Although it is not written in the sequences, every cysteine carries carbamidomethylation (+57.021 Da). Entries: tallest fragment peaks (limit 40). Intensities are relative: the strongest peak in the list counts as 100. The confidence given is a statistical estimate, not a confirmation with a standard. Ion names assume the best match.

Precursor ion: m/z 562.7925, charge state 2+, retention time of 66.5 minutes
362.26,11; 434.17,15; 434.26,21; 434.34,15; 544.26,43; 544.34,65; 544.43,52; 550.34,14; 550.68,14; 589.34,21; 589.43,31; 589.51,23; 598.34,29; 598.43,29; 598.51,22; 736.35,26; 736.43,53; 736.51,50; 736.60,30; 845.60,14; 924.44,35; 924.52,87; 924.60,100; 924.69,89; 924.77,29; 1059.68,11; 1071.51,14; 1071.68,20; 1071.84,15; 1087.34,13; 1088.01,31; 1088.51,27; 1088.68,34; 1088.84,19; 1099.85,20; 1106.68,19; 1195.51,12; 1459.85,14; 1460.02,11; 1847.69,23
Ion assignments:
362.26	y3
589.43	y6
736.43	y7
434.26	y8^2
924.60	y9
Best candidate: SIGMFGGITNK (confidence 0.90)
Calculated monoisotopic mass: 1123.5696 Da | Error: +0.8 ppm | Explained intensity: 18% | Peptide ends: one end was not made by the enzyme

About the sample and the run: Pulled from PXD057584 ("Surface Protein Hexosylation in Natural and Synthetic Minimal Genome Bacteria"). The study's record names Mycoplasmoides genitalium G37 and Mycoplasma mycoides subsp. capri str. GM12. Experimental condition: strain: JCVI-Syn3A; material: membrane-enriched cell fraction; genotype: synthetic minimal genome; medium: SP4 medium with 3 mg/mL maltose; time: stationary phase; extract: trypsin/Lys-C digest, C18 cleanup. The protein sample was treated with trypsin for digestion. For these measurements the instrument was LTQ Orbitrap Velos Pro. Fragment tolerance: 0.5 m/z.